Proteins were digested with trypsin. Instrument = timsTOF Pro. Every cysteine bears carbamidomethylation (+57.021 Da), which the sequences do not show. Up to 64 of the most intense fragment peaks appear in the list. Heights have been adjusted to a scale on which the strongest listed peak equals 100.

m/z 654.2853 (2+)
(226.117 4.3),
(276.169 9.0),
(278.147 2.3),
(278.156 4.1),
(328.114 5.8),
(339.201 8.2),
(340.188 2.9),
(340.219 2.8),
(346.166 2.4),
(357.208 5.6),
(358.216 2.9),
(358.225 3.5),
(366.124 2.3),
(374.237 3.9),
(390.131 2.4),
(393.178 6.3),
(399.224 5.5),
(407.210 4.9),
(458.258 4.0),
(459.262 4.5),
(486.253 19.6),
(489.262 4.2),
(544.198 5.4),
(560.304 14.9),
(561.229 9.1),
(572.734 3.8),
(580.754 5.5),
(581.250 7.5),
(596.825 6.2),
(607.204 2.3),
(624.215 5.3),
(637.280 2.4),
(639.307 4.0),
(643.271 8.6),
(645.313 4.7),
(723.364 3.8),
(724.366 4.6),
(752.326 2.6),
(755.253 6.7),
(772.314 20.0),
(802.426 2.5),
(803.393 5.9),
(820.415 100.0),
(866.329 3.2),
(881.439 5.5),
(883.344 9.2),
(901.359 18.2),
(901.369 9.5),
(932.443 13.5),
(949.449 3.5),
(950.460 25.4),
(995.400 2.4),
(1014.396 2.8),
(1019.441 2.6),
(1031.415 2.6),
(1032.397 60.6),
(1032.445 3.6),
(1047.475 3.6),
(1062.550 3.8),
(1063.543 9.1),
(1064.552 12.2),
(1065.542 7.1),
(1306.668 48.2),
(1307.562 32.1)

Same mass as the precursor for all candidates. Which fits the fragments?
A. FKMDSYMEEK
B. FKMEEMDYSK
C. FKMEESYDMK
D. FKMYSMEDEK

C, FKMEESYDMK.

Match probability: 99%
Annotated peaks: y2 at 278.156 | y3 at 393.178 | y5 at 643.271 | y6 at 772.314 | y7 at 901.359 | y8 at 1032.397 | y9 2+ at 580.754 | b2 at 276.169 | b3 at 407.210 | b6 at 752.326 | y7-H2O at 883.344 | y8-H2O at 1014.396 | precursor at 1307.562 | MEE internal at 390.131
Further peaks fit a co-eluting peptide: DKLEPYADNLK, charge 2, m/z 653.33; its peaks: y3 at 374.237 | b4 at 486.253 | y4 at 489.262 | y5 at 560.304 | y6 at 723.364 | y7 at 820.415 | y9 at 1062.550